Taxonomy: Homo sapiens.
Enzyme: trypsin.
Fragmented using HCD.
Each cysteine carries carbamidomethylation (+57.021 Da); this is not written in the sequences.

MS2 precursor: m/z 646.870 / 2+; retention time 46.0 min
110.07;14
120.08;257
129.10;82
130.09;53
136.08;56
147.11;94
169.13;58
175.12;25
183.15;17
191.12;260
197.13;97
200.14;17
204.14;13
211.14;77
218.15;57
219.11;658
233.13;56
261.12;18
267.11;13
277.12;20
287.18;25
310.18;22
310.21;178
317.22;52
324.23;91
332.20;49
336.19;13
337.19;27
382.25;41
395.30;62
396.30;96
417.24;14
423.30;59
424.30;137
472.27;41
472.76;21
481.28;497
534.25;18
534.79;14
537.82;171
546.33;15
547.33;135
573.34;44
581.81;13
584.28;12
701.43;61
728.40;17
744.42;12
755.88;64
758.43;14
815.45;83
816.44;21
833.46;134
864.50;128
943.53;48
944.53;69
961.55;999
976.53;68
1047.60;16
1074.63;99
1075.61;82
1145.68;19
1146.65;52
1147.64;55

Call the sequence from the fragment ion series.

The precursor, m/z 646.870 with charge state 2+, has neutral mass 1291.725 Da.

y ladder as read from the C-terminus, with water plus a proton (19.018) as the base:
y1 147.11: +128.09 = K
y2 218.15: +71.04 = A
y3 317.22: +99.07 = V
y(n) 701.43: +384.21 = a stretch of undetermined residues
y(n) 864.50: +163.07 = Y
y(n) 961.55: +97.05 = P
y(n) 1074.63: +113.08 = L/I
y(n) 1145.68: +71.05 = A
Step from the final y ion to the whole peptide (MH+): 147.05 = F

b series from the N-terminal end, starting value H+ (1.007):
b2 219.11: +218.10 = perhaps A + F (order unknown)
b3 332.20: +113.09 = L/I
b(n) 976.53: +644.33 = a stretch of undetermined residues
b(n) 1075.61: +99.08 = V
How far from the last b ion to MH+ minus water? 199.11 = perhaps A + K, or A + Q (order unknown)

That gives FALPY[384.21]VAK; these steps do not settle the rest. L stands for leucine or isoleucine, which have the same mass.

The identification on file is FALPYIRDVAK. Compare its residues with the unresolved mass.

384.21 Da is IRD, whose residues add up to 384.212.
The whole peptide comes to 1291.729 Da, against 1291.725 measured.

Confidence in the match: highly likely, 90%
Peaks accounted for:
120.08	F immonium
129.10	y1-H2O
130.09	y1-NH3
136.08	Y immonium
147.11	y1
183.15	LP-CO internal
191.12	a2
200.14	y2-H2O
211.14	LP internal
218.15	y2
219.11	b2
233.13	PY-CO internal
261.12	PY internal
317.22	y3
332.20	b3
472.27	y8-H2O^2+
472.76	y8-NH3^2+
481.28	y8^2+
537.82	y9^2+
573.34	y10^2+
701.43	y6
864.50	y7
961.55	y8
976.53	b8
1047.60	a9
1074.63	y9
1075.61	b9
1145.68	y10